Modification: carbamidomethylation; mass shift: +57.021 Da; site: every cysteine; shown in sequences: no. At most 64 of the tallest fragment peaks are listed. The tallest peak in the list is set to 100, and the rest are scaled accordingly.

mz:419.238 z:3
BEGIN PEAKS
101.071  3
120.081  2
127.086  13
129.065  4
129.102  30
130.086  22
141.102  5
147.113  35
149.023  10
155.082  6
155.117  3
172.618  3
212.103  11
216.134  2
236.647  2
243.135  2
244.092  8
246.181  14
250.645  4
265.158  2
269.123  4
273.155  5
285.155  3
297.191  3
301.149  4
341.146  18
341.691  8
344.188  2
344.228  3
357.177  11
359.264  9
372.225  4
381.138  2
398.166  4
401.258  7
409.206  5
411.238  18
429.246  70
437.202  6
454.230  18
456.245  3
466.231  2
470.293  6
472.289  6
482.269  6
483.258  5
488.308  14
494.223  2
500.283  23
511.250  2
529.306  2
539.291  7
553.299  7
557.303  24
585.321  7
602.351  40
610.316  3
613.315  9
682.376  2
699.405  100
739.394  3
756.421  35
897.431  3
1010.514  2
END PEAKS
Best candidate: KSGVGAGPNELVK
Probability: 0.99
Other contenders: -
Explained intensity: 89%
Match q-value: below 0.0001
Organism: Sordaria macrospora
Measured neutral mass: 1254.692 Da
Order not shown by the fragments: K1-S2
Annotation:
ion	m/z
int(GA-28)	101.071
int(GP-28)	127.086
int(GA)	129.065
y1-18	129.102
y1-17	130.086
y1	147.113
int(GP)	155.082
int(PN)	212.103
b2	216.134
int(EL)	243.135
int(NE)	244.092
y2	246.181
b6(2+)	250.645
int(GPN)	269.123
b3	273.155
int(GVGA)	285.155
int(SGVG)	301.149
int(PNE)	341.146
y6-17(2+)	341.691
a4	344.228
int(NEL)	357.177
y3	359.264
b4	372.225
int(GPNE)	398.166
b5-18	411.238
b5	429.246
int(PNEL)	454.230
int(NELV)	456.245
y4-18	470.293
a6	472.289
b6-18	482.269
b6-17	483.258
y4	488.308
b6	500.283
a7	529.306
b7-18	539.291
int(PNELV)	553.299
b7	557.303
y5-17	585.321
y5	602.351
y6-17	682.376
y6	699.405
y7-17	739.394
y7	756.421

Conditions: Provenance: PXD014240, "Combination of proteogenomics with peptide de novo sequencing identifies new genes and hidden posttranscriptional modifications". The sample under study is from Sordaria macrospora. Sample details: strain: R19027 (wild type); genotype: wild type; genome: PRJNA391581; material: mycelium; time: 7 days; medium: BMM liquid medium; method: trypsin digestion, pH 8. The proteins underwent trypsin digestion.